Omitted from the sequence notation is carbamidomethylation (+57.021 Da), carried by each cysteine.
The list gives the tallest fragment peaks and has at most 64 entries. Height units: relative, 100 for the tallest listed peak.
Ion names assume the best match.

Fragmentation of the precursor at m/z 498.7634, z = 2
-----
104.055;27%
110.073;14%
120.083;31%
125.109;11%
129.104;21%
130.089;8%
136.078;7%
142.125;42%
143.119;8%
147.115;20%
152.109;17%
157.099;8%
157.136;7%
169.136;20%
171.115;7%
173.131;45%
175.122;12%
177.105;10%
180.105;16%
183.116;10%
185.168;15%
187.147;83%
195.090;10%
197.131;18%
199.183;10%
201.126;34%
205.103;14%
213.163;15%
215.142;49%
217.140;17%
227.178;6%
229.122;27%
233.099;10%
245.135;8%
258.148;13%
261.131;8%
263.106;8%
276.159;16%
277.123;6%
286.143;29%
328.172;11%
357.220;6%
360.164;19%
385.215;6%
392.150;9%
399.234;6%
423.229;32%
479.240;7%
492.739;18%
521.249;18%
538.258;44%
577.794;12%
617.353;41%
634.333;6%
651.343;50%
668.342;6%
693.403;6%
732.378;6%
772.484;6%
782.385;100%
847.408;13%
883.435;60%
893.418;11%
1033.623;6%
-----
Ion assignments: 782.385 -> y6 | 187.147 -> a2 | 883.435 -> y7 | 651.343 -> y5 | 215.142 -> b2 | 538.258 -> y4 | 201.126 -> int ID-CO | 423.229 -> y3 | 120.083 -> immonium F | 229.122 -> int ID | 104.055 -> immonium M | 129.104 -> y1-H2O | 147.115 -> y1 | 360.164 -> int MID | 197.131 -> b2-H2O | 217.140 -> int MI-CO | 276.159 -> y2 | 205.103 -> int TM-CO | 258.148 -> y2-H2O | 328.172 -> b3-H2O | 233.099 -> int TM | 392.150 -> int DFE | 263.106 -> int DF | 130.089 -> y1-NH3 | 245.135 -> int MI | 277.123 -> int FE
Ranked matches:
1) LTMIDFEK - 99%
PTMs: none
Elemental formula: C45H73N9O14S
Calculated mass: 995.4998 Da
Explained intensity: 59%
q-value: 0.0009
Species: Brochothrix thermosphacta
Precursor neutral mass: 995.512 Da
Stretches of unproven order: none

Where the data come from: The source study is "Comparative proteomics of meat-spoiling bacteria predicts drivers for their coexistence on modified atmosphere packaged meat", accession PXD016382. Sample conditions: material: bacterial cells; medium: meat simulation medium; time: exponential growth phase. Proteins were digested with trypsin. Instrument: Q Exactive HF-X (fragmentation by HCD).